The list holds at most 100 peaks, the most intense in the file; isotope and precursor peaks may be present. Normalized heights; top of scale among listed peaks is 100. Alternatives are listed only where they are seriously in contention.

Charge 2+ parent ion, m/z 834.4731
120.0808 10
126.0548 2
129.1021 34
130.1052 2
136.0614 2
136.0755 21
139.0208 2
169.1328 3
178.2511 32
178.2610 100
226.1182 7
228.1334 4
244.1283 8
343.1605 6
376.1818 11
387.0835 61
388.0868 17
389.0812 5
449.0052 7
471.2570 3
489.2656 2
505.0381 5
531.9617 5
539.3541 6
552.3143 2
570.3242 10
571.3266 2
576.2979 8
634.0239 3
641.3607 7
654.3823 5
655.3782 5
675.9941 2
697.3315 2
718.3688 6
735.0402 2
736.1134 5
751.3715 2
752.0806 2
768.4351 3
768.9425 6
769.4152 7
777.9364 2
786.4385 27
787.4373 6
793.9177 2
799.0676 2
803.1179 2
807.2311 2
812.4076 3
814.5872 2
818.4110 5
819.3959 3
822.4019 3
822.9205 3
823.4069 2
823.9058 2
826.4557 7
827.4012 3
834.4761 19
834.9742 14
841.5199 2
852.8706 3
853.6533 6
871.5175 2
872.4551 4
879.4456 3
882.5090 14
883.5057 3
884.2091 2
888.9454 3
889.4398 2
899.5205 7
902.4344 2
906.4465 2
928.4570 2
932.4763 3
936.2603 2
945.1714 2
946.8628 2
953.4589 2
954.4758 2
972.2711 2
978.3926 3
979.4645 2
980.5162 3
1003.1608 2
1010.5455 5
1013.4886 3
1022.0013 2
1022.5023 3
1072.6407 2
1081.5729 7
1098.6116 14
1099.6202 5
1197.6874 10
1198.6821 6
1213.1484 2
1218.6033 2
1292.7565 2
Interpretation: INDKVAQLPLSLKDN (confidence 0.99)
Modified residues: none; Calculated mass: 1666.9254 Da; Bonds covered: 12 of 14; Source protein: Neuronal pentraxin receptor (NPTXR, O95502); Residues the ladder does not order: P9-L10, K13-D14
Matched peaks: b2 228.1334 | b3 343.1605 | y3 376.1818 | b4 471.2570 | y4 489.2656 | internal-PLSLK 539.3541 | b5-H2O 552.3143 | b5 570.3242 | b5 M+1 571.3266 | y5 576.2979 | b6 641.3607 | y12-H2O^2+ 654.3823 | b14^2+ 768.4351 | b7 769.4152 | y14^2+ 777.9364 | y7 786.4385 | y7 M+1 787.4373 | b8 882.5090 | b8 M+1 883.5057 | y8 899.5205 | y9-NH3 1010.5455 | y10-NH3 1081.5729 | y10 1098.6116 | y10 M+1 1099.6202 | y11 1197.6874 | y11 M+1 1198.6821 | b12 1292.7565

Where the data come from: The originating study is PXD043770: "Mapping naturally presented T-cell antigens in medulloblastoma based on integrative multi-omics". Sample organism: Homo sapiens. Recorded for this sample: material: brain tumor tissue; clinical group: medulloblastoma; extract: HLA class II immunoprecipitation (Tü39 and L243). Protease treatment was omitted before the peptides were measured. The fragmentation method was HCD, and the measurements were made on Orbitrap Fusion Lumos.